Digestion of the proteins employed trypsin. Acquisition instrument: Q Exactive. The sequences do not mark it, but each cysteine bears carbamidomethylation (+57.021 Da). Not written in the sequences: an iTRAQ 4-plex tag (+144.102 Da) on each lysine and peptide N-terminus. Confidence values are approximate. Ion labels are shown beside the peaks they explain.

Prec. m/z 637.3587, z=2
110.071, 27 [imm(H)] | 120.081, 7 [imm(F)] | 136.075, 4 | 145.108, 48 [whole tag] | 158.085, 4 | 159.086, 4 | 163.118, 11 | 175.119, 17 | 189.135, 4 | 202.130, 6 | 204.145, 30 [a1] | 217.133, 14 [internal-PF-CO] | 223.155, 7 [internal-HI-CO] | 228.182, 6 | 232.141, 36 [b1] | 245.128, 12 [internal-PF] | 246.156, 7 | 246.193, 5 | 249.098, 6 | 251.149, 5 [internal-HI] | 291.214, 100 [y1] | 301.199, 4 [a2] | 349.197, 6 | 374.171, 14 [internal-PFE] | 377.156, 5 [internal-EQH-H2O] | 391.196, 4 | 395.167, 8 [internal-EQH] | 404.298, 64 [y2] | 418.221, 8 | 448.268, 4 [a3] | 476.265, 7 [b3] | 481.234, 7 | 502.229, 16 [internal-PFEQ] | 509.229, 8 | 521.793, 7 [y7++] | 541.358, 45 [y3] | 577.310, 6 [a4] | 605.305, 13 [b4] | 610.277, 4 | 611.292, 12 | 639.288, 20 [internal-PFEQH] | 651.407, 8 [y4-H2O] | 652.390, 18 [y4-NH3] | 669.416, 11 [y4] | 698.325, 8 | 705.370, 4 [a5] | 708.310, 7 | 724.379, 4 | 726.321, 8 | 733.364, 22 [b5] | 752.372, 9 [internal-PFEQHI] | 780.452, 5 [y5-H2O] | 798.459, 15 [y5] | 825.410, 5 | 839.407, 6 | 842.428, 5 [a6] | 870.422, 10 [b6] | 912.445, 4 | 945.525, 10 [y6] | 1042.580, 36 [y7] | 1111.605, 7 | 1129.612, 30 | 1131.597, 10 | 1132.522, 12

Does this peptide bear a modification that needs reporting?
None to report.

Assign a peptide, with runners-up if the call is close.
SPFEQHIK, probability 0.99

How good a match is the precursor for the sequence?
The computed m/z is 637.3608; the error is therefore -3.3 ppm.

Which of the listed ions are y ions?
y1, y2, y3, y4, y5, y6 and y7.